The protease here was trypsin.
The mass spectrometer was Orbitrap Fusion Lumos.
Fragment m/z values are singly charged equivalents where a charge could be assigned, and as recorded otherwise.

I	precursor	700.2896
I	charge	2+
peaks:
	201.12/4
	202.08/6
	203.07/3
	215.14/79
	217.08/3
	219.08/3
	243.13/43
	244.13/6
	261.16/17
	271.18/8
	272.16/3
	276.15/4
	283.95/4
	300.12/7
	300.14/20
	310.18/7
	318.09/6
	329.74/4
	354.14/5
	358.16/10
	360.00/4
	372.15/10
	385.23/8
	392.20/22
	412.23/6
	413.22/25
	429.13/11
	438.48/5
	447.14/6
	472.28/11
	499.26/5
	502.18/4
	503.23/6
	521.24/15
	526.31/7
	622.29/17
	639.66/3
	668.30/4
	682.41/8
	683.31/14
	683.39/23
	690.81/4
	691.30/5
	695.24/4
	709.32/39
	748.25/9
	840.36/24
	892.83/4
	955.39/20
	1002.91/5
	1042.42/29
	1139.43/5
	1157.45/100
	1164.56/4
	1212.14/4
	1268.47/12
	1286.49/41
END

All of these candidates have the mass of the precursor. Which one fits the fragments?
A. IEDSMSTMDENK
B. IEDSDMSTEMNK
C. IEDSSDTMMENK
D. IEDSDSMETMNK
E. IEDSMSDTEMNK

Candidate B: IEDSDMSTEMNK.

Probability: 99%
Peak labels: y2+ (261.16); y3+ (392.20); y4+ (521.24); y5+ (622.29); y6+ (709.32); y7+ (840.36); y8+ (955.39); y9+ (1042.42); y10+ (1157.45); y11+ (1286.49); b2+ (243.13); b3+ (358.16); b10+ (1139.43); y2-NH3+ (244.13); y4-H2O+ (503.23); y11-H2O+ (1268.47); a2+ (215.14); int(DS) (203.07); int(MS) (219.08); int(DSD) (318.09); int(EDSD) (447.14)